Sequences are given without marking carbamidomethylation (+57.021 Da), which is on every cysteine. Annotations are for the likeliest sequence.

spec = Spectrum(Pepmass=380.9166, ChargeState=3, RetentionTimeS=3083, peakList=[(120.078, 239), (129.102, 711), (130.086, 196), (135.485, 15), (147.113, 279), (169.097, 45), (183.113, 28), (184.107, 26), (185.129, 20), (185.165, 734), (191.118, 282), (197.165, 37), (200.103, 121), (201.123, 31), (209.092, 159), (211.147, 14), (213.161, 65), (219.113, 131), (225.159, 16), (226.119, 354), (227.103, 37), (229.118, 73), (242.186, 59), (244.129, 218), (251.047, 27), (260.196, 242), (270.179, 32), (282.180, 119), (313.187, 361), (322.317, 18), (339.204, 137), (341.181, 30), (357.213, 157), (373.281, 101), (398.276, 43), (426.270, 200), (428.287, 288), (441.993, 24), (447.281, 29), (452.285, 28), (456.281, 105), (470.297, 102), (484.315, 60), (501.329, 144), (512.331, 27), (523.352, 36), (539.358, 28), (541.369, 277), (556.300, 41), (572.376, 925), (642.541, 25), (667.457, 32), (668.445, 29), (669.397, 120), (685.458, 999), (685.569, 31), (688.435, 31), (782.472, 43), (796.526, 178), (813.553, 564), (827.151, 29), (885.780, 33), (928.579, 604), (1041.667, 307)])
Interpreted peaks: y1 (147.113) | y2 (260.196) | y3 (373.281) | y5 (572.376) | y6 (685.458) | y7 (813.553) | y8 (928.579) | y9 (1041.667) | b2 (213.161) | b4 (456.281) | y1-H2O (129.102) | y1-NH3 (130.086) | y2-H2O (242.186) | y4-NH3 (484.315) | y7-NH3 (796.526) | y9-H2O^2+ (512.331) | a2 (185.165) | a4 (428.287) | int(IA) (185.129) | int(AQ) (200.103) | int(ID-CO) (201.123) | int(ID) (229.118) | int(DK) (244.129) | int(IAQ) (313.187) | int(IDK) (357.213) | int(IAQL) (426.270) | int(IDKI) (470.297)
Ranked matches:
1) VIDKIAQLLK | 0.99
Mods: none | Bonds covered: 8 of 9 | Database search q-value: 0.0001 | Species: Plasmodium falciparum | Neutral mass: 1139.728 Da | Order not shown by the fragments: A6-Q7

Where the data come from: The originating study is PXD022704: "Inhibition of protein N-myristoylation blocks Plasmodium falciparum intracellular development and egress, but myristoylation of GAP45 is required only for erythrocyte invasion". Source species: Plasmodium falciparum 3D7. Saponin-lysed parasites; YnMyr-labelled proteins clicked to AzTB biotin, neutravidin-enriched, reduced, alkylated, on-bead trypsin digested, StageTip desalted; nanoLC C18 50 cm, Q Exactive DDA HCD, label-free quantification. Sample conditions: strain: 3D7; material: schizont-stage parasites (saponin-lysed infected erythrocytes); treatment: vehicle (DMSO); time: 11 hours labelling, 34 to 45 hours post-invasion; medium: RPMI 1640 with Albumax II; extract: YnMyr-labelled proteins, neutravidin enriched. Proteins were subjected to digestion with trypsin. Spectra were acquired on Q Exactive.